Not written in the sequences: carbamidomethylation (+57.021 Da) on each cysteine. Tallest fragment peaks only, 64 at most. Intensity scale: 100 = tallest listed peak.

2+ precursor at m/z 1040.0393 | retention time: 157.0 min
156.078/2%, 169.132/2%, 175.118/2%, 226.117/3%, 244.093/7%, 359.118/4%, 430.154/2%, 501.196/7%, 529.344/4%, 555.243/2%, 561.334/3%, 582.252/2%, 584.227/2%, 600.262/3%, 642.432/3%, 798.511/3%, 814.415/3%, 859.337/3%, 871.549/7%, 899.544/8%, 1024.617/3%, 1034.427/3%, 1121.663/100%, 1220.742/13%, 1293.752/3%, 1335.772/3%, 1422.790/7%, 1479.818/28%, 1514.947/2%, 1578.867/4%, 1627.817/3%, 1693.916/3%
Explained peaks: 175.118 = y1 +R; 529.344 = y5; 642.432 = y6 +L; 798.511 = y8 +GV; 1024.617 = y10 +PE; 1121.663 = y11 +P; 561.334 = y11^2+; 1220.742 = y12 +V; 1335.772 = y13 +D; 1422.790 = y14 +S; 1479.818 = y15 +G; 1578.867 = y16 +V; 1693.916 = y17 +D; 501.196 = b5; 600.262 = b6 +V; 859.337 = b9 +GSD; 582.252 = b6-H2O; 244.093 = int. DQ; 359.118 = int. DQD; 430.154 = int. ADQD
Match: AADQDVGSDVPPEGVLGALLR
Confidence: very high, 99%
Modifications: none | Order taken from the database: A1-Q4, P12-E13, G14-V15, G17-L20

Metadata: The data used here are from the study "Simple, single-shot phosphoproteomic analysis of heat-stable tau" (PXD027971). Species listed for the study: Macaca mulatta and Rattus norvegicus. Conditions of this sample: material: dorsolateral prefrontal cortex; time: 7 years of age; age group: young; extract: heat-stable fraction, total lysate (unenriched). The proteins were cleaved with trypsin. Acquisition was done on Q Exactive.